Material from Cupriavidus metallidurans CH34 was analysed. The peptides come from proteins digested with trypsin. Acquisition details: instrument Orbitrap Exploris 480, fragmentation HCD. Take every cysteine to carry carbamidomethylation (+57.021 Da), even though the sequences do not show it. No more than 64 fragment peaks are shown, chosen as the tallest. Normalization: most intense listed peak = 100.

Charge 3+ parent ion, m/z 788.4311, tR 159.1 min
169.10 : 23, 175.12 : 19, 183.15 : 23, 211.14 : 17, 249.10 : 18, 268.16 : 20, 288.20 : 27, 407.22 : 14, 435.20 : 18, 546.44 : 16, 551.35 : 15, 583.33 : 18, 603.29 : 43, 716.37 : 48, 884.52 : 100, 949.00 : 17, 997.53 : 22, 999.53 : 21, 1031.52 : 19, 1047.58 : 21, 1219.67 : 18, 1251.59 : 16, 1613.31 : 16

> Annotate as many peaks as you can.
175.12 → y1 +R
288.20 → y2 +L
884.52 → y8
1047.58 → y9 +Y
1219.67 → y11 +AT
249.10 → b2 +(pyro)-QH
435.20 → b4 +VS
603.29 → b6 +PA
716.37 → b7 +I
407.22 → b8²⁺ +P
1031.52 → b10 +AF
169.10 → PA internal
183.15 → IP-CO internal
211.14 → IP internal
268.16 → PGI internal

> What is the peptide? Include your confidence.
{"(pyro)-QHVSPAIPAFLATYPGITLDLR": "99%"}

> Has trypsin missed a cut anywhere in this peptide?
Count: 0.

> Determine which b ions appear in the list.
b2, b4, b6, b7, b8 and b10.